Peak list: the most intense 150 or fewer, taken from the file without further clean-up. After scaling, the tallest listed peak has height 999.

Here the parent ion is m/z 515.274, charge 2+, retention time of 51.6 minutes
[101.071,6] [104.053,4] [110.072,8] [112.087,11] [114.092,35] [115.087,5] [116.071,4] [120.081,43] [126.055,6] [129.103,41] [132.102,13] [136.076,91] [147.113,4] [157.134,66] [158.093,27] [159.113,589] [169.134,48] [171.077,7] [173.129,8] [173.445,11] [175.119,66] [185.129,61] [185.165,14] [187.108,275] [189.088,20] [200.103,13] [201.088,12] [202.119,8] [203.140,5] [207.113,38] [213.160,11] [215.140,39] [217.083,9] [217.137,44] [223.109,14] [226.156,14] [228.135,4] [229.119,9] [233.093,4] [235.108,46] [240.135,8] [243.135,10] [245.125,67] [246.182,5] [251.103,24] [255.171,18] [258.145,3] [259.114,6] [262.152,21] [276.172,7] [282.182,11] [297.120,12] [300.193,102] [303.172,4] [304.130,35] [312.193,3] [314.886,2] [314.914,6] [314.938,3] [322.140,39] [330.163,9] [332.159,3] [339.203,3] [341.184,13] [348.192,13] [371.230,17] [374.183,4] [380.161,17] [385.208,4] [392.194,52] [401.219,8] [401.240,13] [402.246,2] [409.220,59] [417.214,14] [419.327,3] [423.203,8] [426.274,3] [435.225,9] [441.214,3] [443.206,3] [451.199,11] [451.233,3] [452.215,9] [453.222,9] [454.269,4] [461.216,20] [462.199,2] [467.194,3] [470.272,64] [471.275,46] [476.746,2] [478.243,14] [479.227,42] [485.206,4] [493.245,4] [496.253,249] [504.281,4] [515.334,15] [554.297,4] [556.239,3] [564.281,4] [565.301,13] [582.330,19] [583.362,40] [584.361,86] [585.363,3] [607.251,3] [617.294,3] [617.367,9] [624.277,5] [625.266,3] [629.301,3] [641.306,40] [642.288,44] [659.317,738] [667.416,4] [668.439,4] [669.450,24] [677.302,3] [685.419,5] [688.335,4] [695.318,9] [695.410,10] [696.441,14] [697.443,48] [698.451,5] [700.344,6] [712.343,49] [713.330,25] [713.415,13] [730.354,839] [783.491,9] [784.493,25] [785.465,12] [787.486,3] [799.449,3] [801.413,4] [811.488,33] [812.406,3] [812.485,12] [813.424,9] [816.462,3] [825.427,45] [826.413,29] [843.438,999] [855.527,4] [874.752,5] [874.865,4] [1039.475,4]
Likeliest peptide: SVLAYSFSR
Confidence: secure
Mods: none
Elemental formula: C47H72N12O14
Calculated mass: 1028.5291 Da
Intensity explained: 80%
Backbone bonds with an ion: 7 of 8
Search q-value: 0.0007
Neutral mass: 1028.533 Da
Stretches of unproven order: S1-V2
Peaks accounted for: 112.09 immonium R-NH3; 120.08 immonium F; 136.08 immonium Y; 157.13 internal LA-CO; 158.09 y1-NH3; 159.11 a2; 175.12 y1; 185.13 internal LA; 185.17 internal VL-CO; 187.11 b2; 207.11 internal AY-CO; 213.16 internal VL; 223.11 internal YS-CO; 233.09 internal YS-H2O; 235.11 internal AY; 245.13 y2-NH3; 251.10 internal YS; 262.15 y2; 282.18 b3-H2O; 300.19 b3; 304.13 internal AYS-H2O; 322.14 internal AYS; 330.16 y5++; 348.19 internal LAY; 371.23 b4; 392.19 y3-NH3; 409.22 y3; 435.23 internal LAYS; 478.24 y4-H2O; 479.23 y4-NH3; 485.21 internal YSFS; 496.25 y4; 641.31 y5-H2O; 642.29 y5-NH3; 659.32 y5; 712.34 y6-H2O; 713.33 y6-NH3; 730.35 y6; 825.43 y7-H2O; 826.41 y7-NH3; 843.44 y7
Another precursor seems to contribute: RVVDLLNQA [z=2] - 332.16 y3; 470.27 b4; 583.36 b5; 696.44 b6

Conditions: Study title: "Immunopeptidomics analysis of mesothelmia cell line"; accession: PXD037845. The origin of the sample is Homo sapiens. The peptides went into the measurement without being digested by a protease. The instrument in this experiment was Orbitrap Fusion.